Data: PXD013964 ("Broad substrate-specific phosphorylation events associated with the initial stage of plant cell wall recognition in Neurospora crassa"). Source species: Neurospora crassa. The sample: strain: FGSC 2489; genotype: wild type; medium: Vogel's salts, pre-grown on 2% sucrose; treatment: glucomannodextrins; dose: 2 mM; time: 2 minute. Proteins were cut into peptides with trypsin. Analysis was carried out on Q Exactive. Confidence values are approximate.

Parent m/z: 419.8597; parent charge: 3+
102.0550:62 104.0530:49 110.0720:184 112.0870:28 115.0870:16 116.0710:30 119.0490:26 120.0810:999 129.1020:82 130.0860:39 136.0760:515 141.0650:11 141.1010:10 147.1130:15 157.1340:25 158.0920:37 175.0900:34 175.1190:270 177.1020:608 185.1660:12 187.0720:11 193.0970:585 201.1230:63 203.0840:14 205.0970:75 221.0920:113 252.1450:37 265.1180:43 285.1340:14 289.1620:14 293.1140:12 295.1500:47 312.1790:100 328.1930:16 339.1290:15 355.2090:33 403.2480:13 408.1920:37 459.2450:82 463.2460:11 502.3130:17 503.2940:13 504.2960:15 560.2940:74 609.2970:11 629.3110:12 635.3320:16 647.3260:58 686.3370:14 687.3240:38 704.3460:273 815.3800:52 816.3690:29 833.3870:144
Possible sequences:
1. GFGYEGSTFHR (99%)
Calculated monoisotopic mass: 1256.5574 Da; Intensity explained: 88%; Organism: Neurospora crassa
Peak annotations:
102.0550 62 Imm-E
104.0530 49 n/a
110.0720 184 Imm-H
112.0870 28 Imm-R-NH3
115.0870 16 n/a
116.0710 30 n/a
119.0490 26 n/a
120.0810 999 Imm-F
129.1020 82 n/a
130.0860 39 n/a
136.0760 515 Imm-Y
141.0650 11 n/a
141.1010 10 n/a
147.1130 15 n/a
157.1340 25 n/a
158.0920 37 y1-NH3
175.0900 34 n/a
175.1190 270 y1
177.1020 608 a2
185.1660 12 n/a
187.0720 11 internal EG
193.0970 585 internal GY-CO
201.1230 63 n/a
203.0840 14 n/a
205.0970 75 b2
221.0920 113 internal GY
252.1450 37 n/a
265.1180 43 internal YE-CO
285.1340 14 internal FH
289.1620 14 n/a
293.1140 12 internal YE
295.1500 47 y2-NH3
312.1790 100 y2
328.1930 16 n/a
339.1290 15 n/a
355.2090 33 n/a
403.2480 13 n/a
408.1920 37 y7-H2O 2+
459.2450 82 y3
463.2460 11 n/a
502.3130 17 n/a
503.2940 13 n/a
504.2960 15 n/a
560.2940 74 y4
609.2970 11 n/a
629.3110 12 y5-H2O
635.3320 16 n/a
647.3260 58 y5
686.3370 14 y6-H2O
687.3240 38 y6-NH3
704.3460 273 y6
815.3800 52 y7-H2O
816.3690 29 y7-NH3
833.3870 144 y7